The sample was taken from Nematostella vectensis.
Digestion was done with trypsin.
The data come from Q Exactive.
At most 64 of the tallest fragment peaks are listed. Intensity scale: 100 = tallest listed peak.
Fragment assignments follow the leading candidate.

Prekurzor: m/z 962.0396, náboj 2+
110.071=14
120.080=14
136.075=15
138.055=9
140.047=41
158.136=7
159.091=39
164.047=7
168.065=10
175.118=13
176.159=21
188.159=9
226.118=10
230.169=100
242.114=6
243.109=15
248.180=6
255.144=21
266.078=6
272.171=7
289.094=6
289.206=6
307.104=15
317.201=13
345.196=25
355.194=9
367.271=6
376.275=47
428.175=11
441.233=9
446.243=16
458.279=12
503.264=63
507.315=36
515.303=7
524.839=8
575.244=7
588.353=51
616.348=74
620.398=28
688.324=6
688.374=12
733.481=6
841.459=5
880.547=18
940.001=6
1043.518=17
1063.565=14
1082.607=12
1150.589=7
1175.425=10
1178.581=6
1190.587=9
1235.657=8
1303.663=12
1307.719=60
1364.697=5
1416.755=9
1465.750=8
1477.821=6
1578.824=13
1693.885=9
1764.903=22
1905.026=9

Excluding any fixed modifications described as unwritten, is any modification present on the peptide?
Yes, list a TMT 6/10/11-plex tag on the N-terminus and a TMT 6/10/11-plex tag on K13.

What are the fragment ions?
y1+	376.28
y2+	507.32
y3+	620.40
y4+	733.48
y5+	880.55
y7+	1082.61
y9+	1307.72
y11+	1477.82
b1+	317.20
b2+	446.24
b3+	503.26
b4+	616.35
b6+	841.46
b8+	1043.52
b9+	1190.59
b10+	1303.66
b11+	1416.76
a1+	289.21
a4+	588.35
PQ internal	226.12
PQSD internal	428.18
PQSDF internal	575.24
PQSDFI internal	688.32
imm. F	120.08
whole tag	230.17

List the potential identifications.
[+229.1629]-SEGIPQSDFIIMK[+229.1629] - secure, 99%

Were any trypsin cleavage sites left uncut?
Zero missed sites.

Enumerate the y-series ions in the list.
y1, y2, y3, y4, y5, y7, y9 and y11.

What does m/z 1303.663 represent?
Ion b10+ is the peak at m/z 1303.663: the first 10 residues (SEGIPQSDFI), charge 1+.

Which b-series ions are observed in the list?
b1, b2, b3, b4, b6, b8, b9, b10 and b11.